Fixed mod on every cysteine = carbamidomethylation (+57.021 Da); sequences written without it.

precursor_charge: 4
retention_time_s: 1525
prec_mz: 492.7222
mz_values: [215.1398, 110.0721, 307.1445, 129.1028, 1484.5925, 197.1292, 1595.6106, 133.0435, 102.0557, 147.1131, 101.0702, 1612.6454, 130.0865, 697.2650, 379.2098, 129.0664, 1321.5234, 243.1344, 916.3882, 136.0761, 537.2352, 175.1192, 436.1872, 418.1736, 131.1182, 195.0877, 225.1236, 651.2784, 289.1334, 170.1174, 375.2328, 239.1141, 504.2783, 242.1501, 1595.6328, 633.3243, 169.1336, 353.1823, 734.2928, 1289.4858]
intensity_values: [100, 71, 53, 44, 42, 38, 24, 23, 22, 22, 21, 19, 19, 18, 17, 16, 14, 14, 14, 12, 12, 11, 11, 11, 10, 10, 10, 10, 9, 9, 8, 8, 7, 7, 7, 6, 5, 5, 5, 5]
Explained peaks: 147.1131 y1, 307.1445 y2, 436.1872 y3, 537.2352 y4, 697.2650 y5, 1321.5234 y10, 1484.5925 y11, 1612.6454 y12, 243.1344 b2, 129.1028 y1-H2O, 130.0865 y1-NH3, 289.1334 y2-H2O, 418.1736 y3-H2O, 734.2928 y11-NH3++, 1595.6106 y12-NH3, 225.1236 b2-H2O, 215.1398 a2, 242.1501 internal-IQ, 101.0702 imm(Q), 102.0557 imm(E), 110.0721 imm(H), 133.0435 imm(C(cam)), 136.0761 imm(Y)
Sequence: IEIQYSRDEHCTECK
Conf.: near certain, 99%
Alternative assignments: n/a
Error: +4.3 ppm
Explained intensity: 76%
Bond coverage: 9 of 14
Precursor neutral mass: 1966.860 Da

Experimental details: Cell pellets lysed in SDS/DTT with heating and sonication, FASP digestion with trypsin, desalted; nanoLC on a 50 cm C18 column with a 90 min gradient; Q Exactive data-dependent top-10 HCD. Sample conditions: material: cell pellet. The proteins underwent trypsin digestion. Spectrometer: Q Exactive.